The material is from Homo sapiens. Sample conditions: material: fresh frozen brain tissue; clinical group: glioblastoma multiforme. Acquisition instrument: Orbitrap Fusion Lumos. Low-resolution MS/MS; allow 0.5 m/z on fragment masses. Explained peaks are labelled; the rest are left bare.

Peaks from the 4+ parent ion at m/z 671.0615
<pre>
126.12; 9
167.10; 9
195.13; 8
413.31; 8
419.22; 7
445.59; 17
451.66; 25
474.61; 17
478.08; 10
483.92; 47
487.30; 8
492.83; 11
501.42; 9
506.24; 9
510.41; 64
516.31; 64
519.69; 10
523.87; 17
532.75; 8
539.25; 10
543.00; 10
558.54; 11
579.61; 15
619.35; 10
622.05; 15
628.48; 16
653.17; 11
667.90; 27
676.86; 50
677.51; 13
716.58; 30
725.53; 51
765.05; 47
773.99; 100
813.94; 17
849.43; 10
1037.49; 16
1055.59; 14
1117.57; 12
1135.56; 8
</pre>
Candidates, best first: not identified
Observed mass: 2680.217 Da